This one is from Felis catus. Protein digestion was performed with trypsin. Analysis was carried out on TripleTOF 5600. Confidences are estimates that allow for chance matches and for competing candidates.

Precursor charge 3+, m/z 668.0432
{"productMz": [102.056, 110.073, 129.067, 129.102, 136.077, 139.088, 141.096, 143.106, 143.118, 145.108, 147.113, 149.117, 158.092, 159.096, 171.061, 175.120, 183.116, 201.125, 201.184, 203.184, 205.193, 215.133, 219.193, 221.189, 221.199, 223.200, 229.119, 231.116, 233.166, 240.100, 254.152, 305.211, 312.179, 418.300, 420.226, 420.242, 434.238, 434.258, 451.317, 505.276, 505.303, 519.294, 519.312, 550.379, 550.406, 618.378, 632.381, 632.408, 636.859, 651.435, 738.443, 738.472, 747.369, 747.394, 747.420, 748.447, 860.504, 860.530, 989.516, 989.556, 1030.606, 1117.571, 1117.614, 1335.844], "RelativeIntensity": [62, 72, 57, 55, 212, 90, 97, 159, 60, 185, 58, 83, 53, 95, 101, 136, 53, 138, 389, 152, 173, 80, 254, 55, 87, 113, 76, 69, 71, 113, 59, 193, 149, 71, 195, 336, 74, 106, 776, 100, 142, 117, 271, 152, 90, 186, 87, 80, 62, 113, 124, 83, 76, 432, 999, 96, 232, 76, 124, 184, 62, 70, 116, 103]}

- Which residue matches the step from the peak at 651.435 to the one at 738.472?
  Taking the difference yields 87.037, in agreement with serine (S), residue mass 87.032.

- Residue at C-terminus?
  Lysine (K)

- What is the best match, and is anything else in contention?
  1) [iTRAQ8plex]-DVLDIEQFSTVK[iTRAQ8plex]: 99%

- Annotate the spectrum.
  y1 (451.317); y2 (550.379); y3 (651.435); y4 (738.472); b1 (420.242); b2 (519.312); b3 (632.381); b4 (747.420); b5 (860.504); b6 (989.556); b7 (1117.614); y5-H2O²⁺ (434.258); imm E (102.056); cleaved tag (305.211)

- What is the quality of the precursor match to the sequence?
  Expected m/z 668.0487; deviation -8.3 ppm.

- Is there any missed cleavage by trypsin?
  It has none.

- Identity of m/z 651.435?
  The peak at m/z 651.435 comes from y3, that is, the last 3 residues (TVK), charge 1+.